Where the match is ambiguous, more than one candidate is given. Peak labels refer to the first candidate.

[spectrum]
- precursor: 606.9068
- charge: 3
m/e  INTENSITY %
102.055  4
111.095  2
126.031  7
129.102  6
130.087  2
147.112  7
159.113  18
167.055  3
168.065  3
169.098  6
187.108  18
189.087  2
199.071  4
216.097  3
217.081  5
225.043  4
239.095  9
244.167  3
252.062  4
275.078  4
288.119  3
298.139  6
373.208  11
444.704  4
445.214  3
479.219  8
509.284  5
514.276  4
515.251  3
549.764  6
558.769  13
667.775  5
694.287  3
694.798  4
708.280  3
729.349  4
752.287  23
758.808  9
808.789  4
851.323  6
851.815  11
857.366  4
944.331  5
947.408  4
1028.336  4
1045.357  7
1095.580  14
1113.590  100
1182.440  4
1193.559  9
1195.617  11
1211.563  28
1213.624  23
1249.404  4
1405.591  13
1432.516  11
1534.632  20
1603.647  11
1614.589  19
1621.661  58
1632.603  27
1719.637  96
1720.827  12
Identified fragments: y1 147.11 | y3 373.21 | y8 944.33 | y9 1045.36 | y10 1182.44 | y12 1432.52 | y13^2+ 752.29 | y14 1632.60 | y15 1719.64 | b2 187.11 | y1-18 129.10 | y1-17 130.09 | y9-17 1028.34 | y12-98^2+ 667.78 | y13-98 1405.59 | y14-98 1534.63 | y14-18 1614.59 | y15-98 1621.66 | y15-18^2+ 851.32 | y15-17^2+ 851.82 | b2-18 169.10 | b3-18 298.14 | a2 159.11 | int(TS) 189.09 | int(SE-18) 199.07 | int(SE) 217.08 | int(SEA) 288.12 | Imm-E 102.06
Peptide call: VSEASYHTSDSDS(ph)PEK [fair, 75%] or VSEASYHTSDS(ph)DSPEK [speculative, 15%] or VSEASYHTS(ph)DSDSPEK [speculative, 5%]
The site of the modification is ambiguous.
Protein: START domain-containing protein (A0A913YAM3) | Residues: 254-269 | Taxon: Exaiptasia diaphana

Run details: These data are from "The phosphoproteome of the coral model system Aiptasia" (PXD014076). The sample was taken from Exaiptasia diaphana. Sample details: material: whole anemones; extract: TiO2 phosphopeptide enrichment after high pH fractionation. Proteolysis: trypsin. Fragment peaks have been charge-reduced to 1+ wherever their charge could be determined.